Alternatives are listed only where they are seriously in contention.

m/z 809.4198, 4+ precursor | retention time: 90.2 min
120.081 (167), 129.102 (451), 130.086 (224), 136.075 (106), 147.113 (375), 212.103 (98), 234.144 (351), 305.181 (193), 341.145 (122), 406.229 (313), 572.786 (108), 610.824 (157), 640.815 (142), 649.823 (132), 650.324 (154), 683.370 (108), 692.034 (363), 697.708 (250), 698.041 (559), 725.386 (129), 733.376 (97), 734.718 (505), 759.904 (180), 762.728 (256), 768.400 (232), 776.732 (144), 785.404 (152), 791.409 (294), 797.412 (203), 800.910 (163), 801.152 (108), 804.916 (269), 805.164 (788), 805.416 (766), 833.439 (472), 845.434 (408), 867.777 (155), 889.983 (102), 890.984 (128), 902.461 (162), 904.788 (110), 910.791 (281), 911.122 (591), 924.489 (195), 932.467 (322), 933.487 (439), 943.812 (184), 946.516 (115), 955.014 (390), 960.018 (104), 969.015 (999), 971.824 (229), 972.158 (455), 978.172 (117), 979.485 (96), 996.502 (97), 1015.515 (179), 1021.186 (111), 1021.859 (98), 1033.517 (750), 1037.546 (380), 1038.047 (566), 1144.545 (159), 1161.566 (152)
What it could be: {"[Carbamidomethyl]-VTYGRTTLRDAINFISAHQTSPNEVTASK": "55%"}
What each peak is: y1 (147.113) | y2 (234.144) | y3 (305.181) | y4 (406.229) | y8 (845.434) | y9 (932.467) | y10 (1033.517) | y11 (1161.566) | y12 2+ (649.823) | y15 2+ (785.404) | y21 3+ (762.728) | b10 2+ (610.824) | b13 2+ (759.904) | b14 2+ (833.439) | b15 2+ (889.983) | b16 2+ (933.487) | b17 2+ (969.015) | b18 2+ (1037.546) | b18 3+ (692.034) | b19 3+ (734.718) | b20 3+ (768.400) | b21 3+ (797.412) | b23 3+ (867.777) | b24 3+ (910.791) | b25 3+ (943.812) | y1-NH3 (130.086) | y10-H2O (1015.515) | y11-NH3 (1144.545) | y12-H2O 2+ (640.815) | b16-H2O 2+ (924.489) | b17-H2O 2+ (960.018) | a1 (129.102) | p-H2O 4+ (804.916) | p-NH3 4+ (805.164) | internal PN (212.103) | internal PNE (341.145) | imm. F (120.081) | imm. Y (136.075) | y12 2+ isotope (650.324) | p-NH3 4+ isotope (805.416) | b24 3+ isotope (911.122) | b18 2+ isotope (1038.047)

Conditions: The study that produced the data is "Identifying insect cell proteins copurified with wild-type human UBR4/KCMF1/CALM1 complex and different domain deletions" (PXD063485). Sample organism: Trichoplusia ni. Conditions of this sample: strain: High Five cells; material: purified recombinant human UBR4/KCMF1/CALM1 complex with copurified insect proteins; extract: HisTrap affinity and size-exclusion purification. The proteins underwent trypsin digestion. Which instrument and fragmentation? Orbitrap Exploris 480 and HCD.